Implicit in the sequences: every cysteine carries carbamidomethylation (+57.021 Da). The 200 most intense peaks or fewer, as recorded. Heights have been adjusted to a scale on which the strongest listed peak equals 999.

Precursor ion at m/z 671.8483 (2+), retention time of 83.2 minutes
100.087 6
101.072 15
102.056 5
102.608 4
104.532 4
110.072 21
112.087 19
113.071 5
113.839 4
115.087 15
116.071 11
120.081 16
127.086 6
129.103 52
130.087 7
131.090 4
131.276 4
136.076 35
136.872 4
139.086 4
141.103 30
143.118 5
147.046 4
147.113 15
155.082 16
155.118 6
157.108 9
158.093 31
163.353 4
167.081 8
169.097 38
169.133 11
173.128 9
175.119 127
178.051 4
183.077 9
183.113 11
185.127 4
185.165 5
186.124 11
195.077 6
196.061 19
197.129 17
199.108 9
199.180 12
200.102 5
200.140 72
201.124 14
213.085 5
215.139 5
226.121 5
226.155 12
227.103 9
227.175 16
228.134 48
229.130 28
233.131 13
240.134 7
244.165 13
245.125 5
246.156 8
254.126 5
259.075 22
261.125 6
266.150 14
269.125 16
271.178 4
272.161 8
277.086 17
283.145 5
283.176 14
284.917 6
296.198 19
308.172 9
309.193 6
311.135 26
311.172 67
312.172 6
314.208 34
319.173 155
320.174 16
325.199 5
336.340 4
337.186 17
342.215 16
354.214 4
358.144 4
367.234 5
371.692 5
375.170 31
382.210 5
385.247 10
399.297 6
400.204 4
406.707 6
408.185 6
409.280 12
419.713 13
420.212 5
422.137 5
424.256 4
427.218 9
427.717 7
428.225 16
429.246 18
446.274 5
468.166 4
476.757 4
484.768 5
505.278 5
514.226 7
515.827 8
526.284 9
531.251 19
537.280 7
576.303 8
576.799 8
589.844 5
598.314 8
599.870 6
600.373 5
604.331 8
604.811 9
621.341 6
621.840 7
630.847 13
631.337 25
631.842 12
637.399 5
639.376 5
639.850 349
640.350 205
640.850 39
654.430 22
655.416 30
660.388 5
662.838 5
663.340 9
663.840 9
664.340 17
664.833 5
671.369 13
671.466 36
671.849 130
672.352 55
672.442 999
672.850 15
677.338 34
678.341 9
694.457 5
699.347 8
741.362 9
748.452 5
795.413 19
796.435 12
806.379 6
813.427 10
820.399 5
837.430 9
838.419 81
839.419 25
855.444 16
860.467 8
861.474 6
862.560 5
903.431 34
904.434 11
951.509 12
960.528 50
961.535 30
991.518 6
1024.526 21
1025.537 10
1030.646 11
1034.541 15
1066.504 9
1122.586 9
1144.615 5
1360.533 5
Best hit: NLM[+15.9949]IPARPDGSR (prob. 0.99)
Theoretical neutral mass: 1341.6823 Da
Mass error: -0.2 ppm
Share of listed intensity explained: 42%
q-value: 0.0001
Species: Bordetella bronchiseptica
Order not shown by the fragments: N1-L2, P5-R7, P8-D9, G10-S11
Ions assigned:
- 639.850: prec-CH4SO^2
- 640.350: prec-CH4SO^2 13C
- 319.173: y3
- 671.849: prec^2
- 175.119: y1
- 838.419: y8-NH3
- 200.140: a2
- 311.172: b3-CH4SO
- 672.352: prec^2 13C
- 960.528: b9-CH4SO
- 228.134: b2
- 640.850: prec-CH4SO^2 13C2
- 158.093: y1-NH3
- 375.170: b3
- 961.535: b9-CH4SO 13C
- 839.419: y8-NH3 13C
- 1024.526: b9
- 112.087: R-NH3 immonium
- 795.413: b7-NH3
- 531.251: y5
- 428.225: y8^2
- 320.174: y3 13C
- 855.444: y8
- 672.850: prec^2 13C2
- 419.713: y8-NH3^2
- 951.509: y9-NH3
- 1025.537: b9 13C
- 663.840: prec-NH3^2 13C
- 837.430: y8-H2O
- 741.362: y7-NH3
- 157.108: y1-H2O
- 663.340: prec-NH3^2
- 537.280: PARPD internal
- 514.226: y5-NH3
- 312.172: b3-CH4SO 13C
- 484.768: y9^2
- 245.125: y2-NH3
- 662.838: prec-H2O^2
- 748.452: b7-CH4SO
- 420.212: y8-NH3^2 13C
- 325.199: PAR internal
- 424.256: b4-CH4SO
- 358.144: b3-NH3

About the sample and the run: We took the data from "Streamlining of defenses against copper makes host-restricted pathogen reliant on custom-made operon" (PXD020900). Organism of origin: Bordetella bronchiseptica. Experimental condition: material: cells; medium: Stainer-Scholte medium. enzyme=trypsin. Spectrometer: Q Exactive.